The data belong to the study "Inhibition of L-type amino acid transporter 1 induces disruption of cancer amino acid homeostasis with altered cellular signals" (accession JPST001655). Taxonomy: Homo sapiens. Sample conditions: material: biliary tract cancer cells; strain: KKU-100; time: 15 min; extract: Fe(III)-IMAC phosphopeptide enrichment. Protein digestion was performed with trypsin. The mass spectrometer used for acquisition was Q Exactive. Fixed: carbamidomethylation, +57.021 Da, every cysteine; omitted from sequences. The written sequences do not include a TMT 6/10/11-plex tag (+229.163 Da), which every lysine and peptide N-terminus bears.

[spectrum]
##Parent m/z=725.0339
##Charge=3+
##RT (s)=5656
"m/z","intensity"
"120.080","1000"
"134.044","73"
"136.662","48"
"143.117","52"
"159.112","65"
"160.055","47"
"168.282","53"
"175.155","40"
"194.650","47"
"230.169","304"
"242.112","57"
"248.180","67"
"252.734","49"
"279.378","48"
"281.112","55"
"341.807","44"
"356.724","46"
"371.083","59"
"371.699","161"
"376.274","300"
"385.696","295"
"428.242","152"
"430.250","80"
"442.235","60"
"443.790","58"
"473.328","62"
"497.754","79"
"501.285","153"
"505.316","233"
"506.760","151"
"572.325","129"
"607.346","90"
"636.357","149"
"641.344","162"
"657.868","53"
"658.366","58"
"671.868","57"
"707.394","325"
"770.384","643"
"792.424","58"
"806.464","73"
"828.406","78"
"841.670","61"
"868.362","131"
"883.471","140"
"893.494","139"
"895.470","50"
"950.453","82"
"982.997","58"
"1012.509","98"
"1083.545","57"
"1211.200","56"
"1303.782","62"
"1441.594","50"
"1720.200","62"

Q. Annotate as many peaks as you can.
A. 376.274 y1 +K, 505.316 y2 +E, 636.357 y3 +M, 707.394 y4 +A, 806.464 y5 +V, 893.494 y6 +S, 430.250 b2 +EA, 501.285 b3 +A, 572.325 b4 +A, 868.362 b6 +S(+79.97)E, 641.344 b5-98, 770.384 b6-98, 883.471 b7-98, 1012.509 b8-98, 1083.545 b9-98, 230.169 cleaved tag

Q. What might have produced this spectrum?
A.
* EAAAS(+79.97)EIEAVSVAMEK (prob. 0.99)

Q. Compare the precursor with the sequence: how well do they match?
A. Compared with the calculated m/z (725.0336), the error amounts to +0.4 ppm.